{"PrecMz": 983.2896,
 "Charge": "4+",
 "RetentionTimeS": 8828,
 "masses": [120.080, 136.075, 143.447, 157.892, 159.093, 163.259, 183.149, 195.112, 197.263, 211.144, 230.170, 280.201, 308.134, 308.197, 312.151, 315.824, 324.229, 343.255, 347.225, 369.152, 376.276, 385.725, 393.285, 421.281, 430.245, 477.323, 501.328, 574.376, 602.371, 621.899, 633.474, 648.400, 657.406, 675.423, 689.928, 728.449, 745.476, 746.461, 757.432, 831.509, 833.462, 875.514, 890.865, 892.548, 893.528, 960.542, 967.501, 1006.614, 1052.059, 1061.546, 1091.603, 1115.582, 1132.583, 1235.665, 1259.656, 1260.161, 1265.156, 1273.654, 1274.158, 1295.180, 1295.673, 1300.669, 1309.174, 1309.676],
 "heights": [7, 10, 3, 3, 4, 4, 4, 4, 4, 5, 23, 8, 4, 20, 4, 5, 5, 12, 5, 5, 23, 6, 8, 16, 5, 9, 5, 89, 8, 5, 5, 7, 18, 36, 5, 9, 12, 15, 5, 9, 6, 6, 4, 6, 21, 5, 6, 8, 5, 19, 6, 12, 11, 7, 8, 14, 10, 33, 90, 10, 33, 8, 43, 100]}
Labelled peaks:
* 376.28 = y1 +K[TMT6plex]
* 477.32 = y2 +T
* 574.38 = y3 +P
* 675.42 = y4 +T
* 746.46 = y5 +A
* 893.53 = y6 +F
* 1006.61 = y7 +I
* 657.41 = y10²⁺ +PPI
* 343.26 = b1 +[TMT6plex]-L
* 501.33 = b3 +TG
* 602.37 = b4 +T
* 1061.55 = b8
* 1132.58 = b9 +A
* 967.50 = b16²⁺
* 1273.65 = b22²⁺
* 1309.17 = b23²⁺ +A
* 728.45 = y5-H2O
* 875.51 = y6-H2O
* 648.40 = y10-H2O²⁺
* 1300.67 = b23-NH3²⁺
* 183.15 = internal PI-CO
* 195.11 = internal PP
* 211.14 = internal PI
* 308.20 = internal PPI
* 324.23 = internal PII
* 421.28 = internal PPII
* 120.08 = imm F
* 136.08 = imm Y
* 159.09 = imm W
* 230.17 = tag ion
* 1274.16 = b22²⁺ 13C
* 1309.68 = b23²⁺ 13C
Leading candidate: [TMT6plex]-LTGTWASDAYSPQGLRPVVSTEAPPIIFATPTK[TMT6plex], 99%
Mods: a TMT 6/10/11-plex tag on the N-terminus and a TMT 6/10/11-plex tag on K33; Chemical formula: C175[13C]8H287N41[15N]2O52; Monoisotopic mass: 3929.1344 Da; Precursor error: -1.3 ppm; Explained intensity: 74%; Backbone bonds with an ion: 15 of 32; Taxon: Felis catus; Stretches of unproven order: T2-G3, W5-D8, Y10-R16, P17-E22, P24-I26

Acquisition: The biological source of the sample is Felis catus. Sample conditions: material: kidney medulla. Peptides were produced with trypsin as the protease. Note that the instrument was Orbitrap Fusion Lumos.